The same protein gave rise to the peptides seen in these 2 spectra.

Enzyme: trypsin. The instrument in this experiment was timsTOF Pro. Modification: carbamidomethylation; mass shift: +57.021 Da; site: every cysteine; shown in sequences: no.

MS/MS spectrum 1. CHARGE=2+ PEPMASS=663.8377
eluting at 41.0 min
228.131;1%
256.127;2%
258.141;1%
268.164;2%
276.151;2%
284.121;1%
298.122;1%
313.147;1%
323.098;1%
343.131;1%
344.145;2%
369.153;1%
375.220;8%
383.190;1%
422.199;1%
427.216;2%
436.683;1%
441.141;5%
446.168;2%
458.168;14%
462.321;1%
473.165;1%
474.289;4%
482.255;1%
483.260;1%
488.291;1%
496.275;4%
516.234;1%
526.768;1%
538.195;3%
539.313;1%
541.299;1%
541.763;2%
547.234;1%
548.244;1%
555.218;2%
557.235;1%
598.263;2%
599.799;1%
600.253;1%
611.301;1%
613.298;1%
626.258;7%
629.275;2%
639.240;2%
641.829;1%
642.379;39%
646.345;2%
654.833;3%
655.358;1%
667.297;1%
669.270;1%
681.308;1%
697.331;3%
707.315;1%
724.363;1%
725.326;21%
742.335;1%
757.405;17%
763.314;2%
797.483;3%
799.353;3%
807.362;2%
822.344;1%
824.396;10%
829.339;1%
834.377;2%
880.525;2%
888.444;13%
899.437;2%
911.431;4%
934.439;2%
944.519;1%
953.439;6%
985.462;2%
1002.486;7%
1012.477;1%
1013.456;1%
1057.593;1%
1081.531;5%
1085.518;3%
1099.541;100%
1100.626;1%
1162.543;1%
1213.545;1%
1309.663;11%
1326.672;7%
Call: QVPNMDPAVVEK
Assignment confidence: confident, 99%
Competing matches: n/a
Ion assignments: 1099.54 = y10, 642.38 = y6, 757.41 = y7, 458.17 = int. PNMD, 888.44 = y8, 375.22 = y3, 1002.49 = y9, 626.26 = int. PNMDPA, 1326.67 = p, 1081.53 = y10-H2O, 474.29 = y4, 496.28 = int. PAVVE, 654.83 = p-H2O^2, 276.15 = y2, 555.22 = int. PNMDP, 934.44 = b9-H2O, 268.16 = int. PAV, 985.46 = y9-NH3, 541.76 = y10-NH3^2, 258.14 = y2-H2O, 1162.54 = b11-H2O, 599.80 = y11^2, 284.12 = int. DPA, 228.13 = b2, 383.19 = int. DPAV, 422.20 = b4-NH3

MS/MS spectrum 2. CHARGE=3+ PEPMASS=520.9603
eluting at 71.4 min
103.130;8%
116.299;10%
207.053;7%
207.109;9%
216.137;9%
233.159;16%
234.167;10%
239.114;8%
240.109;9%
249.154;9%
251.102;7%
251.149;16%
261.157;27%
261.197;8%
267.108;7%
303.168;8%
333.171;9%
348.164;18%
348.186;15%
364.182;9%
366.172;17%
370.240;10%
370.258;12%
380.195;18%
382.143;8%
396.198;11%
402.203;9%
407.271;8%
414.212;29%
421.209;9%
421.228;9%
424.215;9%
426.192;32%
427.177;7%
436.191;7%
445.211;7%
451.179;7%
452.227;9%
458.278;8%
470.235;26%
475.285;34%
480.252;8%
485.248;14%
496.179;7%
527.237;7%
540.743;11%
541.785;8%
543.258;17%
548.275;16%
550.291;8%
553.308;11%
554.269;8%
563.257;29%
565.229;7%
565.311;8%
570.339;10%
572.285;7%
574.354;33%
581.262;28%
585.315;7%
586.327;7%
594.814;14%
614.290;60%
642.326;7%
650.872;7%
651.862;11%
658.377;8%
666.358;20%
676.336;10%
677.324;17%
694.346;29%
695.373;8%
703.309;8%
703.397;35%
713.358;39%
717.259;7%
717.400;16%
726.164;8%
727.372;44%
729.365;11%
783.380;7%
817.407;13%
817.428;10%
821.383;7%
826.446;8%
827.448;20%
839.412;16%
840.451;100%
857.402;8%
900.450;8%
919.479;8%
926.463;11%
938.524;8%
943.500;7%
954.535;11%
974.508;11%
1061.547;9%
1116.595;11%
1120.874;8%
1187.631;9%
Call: LFIAYLHEVSQIK
Assignment confidence: confident, 98%
Competing matches: n/a
Ion assignments: 840.45 = y7, 703.40 = y6, 475.29 = y4, 574.35 = y5, 261.16 = b2, 233.16 = a2, 1116.60 = y9, 370.24 = y3-H2O, 1187.63 = y10, 550.29 = y9-NH3^2, 585.32 = y10-H2O^2, 650.87 = y11^2

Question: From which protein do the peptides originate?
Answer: Cytosolic non-specific dipeptidase (cndp1, A0A6P6R0F0, Carassius auratus).

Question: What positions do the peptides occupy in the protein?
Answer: QVPNMDPAVVEK (360-371), LFIAYLHEVSQIK (478-490).

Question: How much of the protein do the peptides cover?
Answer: Of 492 residues, they cover 25 (5%).